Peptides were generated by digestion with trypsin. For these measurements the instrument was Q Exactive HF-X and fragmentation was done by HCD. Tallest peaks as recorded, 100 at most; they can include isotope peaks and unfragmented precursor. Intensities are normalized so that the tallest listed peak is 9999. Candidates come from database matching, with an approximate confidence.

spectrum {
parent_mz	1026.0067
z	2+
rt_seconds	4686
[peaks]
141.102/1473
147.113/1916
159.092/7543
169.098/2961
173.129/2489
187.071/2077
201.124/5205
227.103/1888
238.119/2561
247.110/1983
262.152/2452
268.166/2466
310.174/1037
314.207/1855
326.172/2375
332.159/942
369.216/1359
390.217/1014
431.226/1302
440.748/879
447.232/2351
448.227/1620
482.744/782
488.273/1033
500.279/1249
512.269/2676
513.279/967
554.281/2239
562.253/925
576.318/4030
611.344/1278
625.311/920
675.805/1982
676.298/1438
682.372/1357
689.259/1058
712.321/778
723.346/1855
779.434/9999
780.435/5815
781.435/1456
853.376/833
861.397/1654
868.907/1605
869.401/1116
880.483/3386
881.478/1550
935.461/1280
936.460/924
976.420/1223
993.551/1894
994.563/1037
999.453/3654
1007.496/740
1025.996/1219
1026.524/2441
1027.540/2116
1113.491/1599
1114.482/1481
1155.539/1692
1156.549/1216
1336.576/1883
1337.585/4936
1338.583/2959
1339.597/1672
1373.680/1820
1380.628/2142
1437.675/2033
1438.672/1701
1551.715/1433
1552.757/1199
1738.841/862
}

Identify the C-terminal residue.
Residue: lysine (K).

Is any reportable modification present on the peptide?
Yes: oxidation on M13.

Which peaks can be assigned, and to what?
147.113 -> y(1)+ +K | 576.318 -> y(5)+ | 723.346 -> y(6)+ +M[+15.9949] | 999.453 -> y(8)+ +FE | 1155.539 -> y(10)+ +GV | 1380.628 -> y(12)+ +PQ | 1437.675 -> y(13)+ +G | 1551.715 -> y(14)+ +N | 201.124 -> b(2)+ +TV | 314.207 -> b(3)+ +I | 500.279 -> b(4)+ +W | 1373.680 -> y(13)-CH4SO+ | 935.461 -> b(9)-H2O+ | 173.129 -> a(2)+ | 1025.996 -> prec++ | 513.279 -> internal VIWN | 159.092 -> immonium W | 936.460 -> b(9)-H2O+ iso1 | 1156.549 -> y(10)+ iso1 | 1438.672 -> y(13)+ iso1

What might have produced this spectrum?
TVIWNGPQGVFEM[+15.9949]PNFAK 99%